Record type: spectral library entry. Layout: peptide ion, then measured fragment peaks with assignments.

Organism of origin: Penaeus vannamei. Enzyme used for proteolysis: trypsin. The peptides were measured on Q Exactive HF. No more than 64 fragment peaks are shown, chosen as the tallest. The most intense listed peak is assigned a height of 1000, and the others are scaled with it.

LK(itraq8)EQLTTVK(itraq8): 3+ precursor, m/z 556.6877
101.07  129 (imm Q)
102.06  105 (imm E)
110.07  93
129.07  137
139.09  193
141.09  775
143.10  200
145.10  241
147.11  860
149.12  239
157.10  121
158.08  1000
159.09  157
159.10  283
160.09  129
161.11  83
163.11  122
173.13  94
175.12  81
185.09  79
187.13  153
201.18  501
203.18  484
205.19  165
219.19  512
221.19  650
223.20  151
240.10  165
253.08  105
258.11  114
305.21  563
321.20  279
323.22  111
337.13  105
344.71  90
346.73  92
369.26  157
374.23  423
376.24  86
392.24  982
402.25  114 (b4++)
410.25  390
450.79  176
451.32  904 (y1)
461.30  394
476.22  160
529.36  159 (b2-NH3)
534.35  90
535.34  96
539.20  292
539.31  557
546.39  163 (b2)
550.38  333 (y2)
562.35  101
590.34  108
637.36  132
651.43  303 (y3)
675.43  148 (b3)
690.40  92
718.40  81
752.48  284 (y4)
792.38  123
803.49  173 (b4)
865.56  88 (y5)
Certainty: secure, 99%

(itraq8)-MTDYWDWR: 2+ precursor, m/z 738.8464
101.07  22
102.06  27
104.05  27 (imm M)
110.07  83
130.07  35
132.08  21
136.08  81 (imm Y)
139.09  30
141.09  73
143.10  40
145.10  80
147.11  89
149.12  37
157.10  21
158.09  36 (y1-NH3)
159.09  257 (imm W)
159.10  30
163.11  39
175.12  181 (y1)
187.14  20
201.12  22
201.18  121
203.18  117
205.19  53
219.19  86
221.19  73
223.20  26
245.09  62
253.08  41
262.12  30
305.21  76 (whole tag)
317.11  27
327.14  34
344.17  75 (y2-NH3)
361.20  1000 (y2)
404.28  88
408.25  35 (a1)
418.29  62
436.25  104 (b1)
451.32  58
459.20  25 (y3-NH3)
478.35  59
503.35  29
520.78  52
531.37  21
591.43  72
602.32  28
618.37  120
652.32  125 (b3)
659.83  22
688.34  41
704.52  36
791.55  120
803.40  38
815.39  53 (b4)
825.37  139 (y5)
844.47  56
1041.44  55 (y7)
1086.59  22
1116.49  122 (b6)
1172.48  127
1330.58  34
1332.58  21
1334.59  21
Certainty: probable, 95%

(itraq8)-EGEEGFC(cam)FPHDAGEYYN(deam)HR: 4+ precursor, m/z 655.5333
101.07  63
102.06  298 (imm E)
110.07  427 (imm H)
133.04  113 (imm C(cam))
136.08  458 (imm Y)
139.09  69
141.09  209
143.10  65
145.10  116
147.11  226
149.12  86
153.11  140
156.08  194
157.10  75
158.08  129
159.10  129
160.09  292
161.11  58
163.10  62
163.11  97
175.12  346 (y1)
177.10  50
183.15  86
187.07  108
201.18  186
203.18  239
205.19  97
219.19  193
221.19  230
223.20  97
235.12  112
253.08  203
255.08  53
258.16  61
264.11  62
292.10  51
304.16  56
305.21  205 (whole tag)
312.18  1000 (y2)
323.22  196
369.25  122
404.27  82
418.29  67
422.17  96
427.20  125 (y3)
434.25  293 (b1)
451.31  266
460.31  70
491.27  178 (b2)
532.33  54
590.27  64 (y4)
592.32  64 (a3)
620.31  252 (b3)
631.76  66 (y10++)
634.98  514
661.45  62
680.28  68 (y11++)
749.35  53 (b4)
769.42  77
791.41  50
799.87  79
806.37  136 (b5)
814.94  56
878.92  51
Certainty: secure, 99%